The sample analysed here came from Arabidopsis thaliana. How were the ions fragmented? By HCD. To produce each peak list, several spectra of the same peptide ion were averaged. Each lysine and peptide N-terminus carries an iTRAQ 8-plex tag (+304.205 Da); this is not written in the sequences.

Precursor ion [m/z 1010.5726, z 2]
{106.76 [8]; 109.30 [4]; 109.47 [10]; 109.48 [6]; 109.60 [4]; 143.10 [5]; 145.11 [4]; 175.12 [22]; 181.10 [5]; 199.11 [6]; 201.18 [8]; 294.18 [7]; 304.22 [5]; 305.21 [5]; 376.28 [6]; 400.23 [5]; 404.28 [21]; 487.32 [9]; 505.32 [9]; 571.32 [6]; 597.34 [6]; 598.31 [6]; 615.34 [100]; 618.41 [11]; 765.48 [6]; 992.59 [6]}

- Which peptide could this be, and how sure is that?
  VTLFLNLANDPTIER (0.99)

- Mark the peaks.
  175.12	y1
181.10	int PT-H2O
199.11	int PT
305.21	tag ion
376.28	a1
400.23	y3-NH3
404.28	b1
487.32	b2-H2O
505.32	b2
597.34	y5-H2O
598.31	y5-NH3
615.34	y5
618.41	b3
765.48	b4
992.59	b6

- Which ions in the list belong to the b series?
  b1, b2, b3, b4 and b6.

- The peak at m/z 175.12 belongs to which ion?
  m/z 175.12, ion y1, the last residue (R), charge 1+.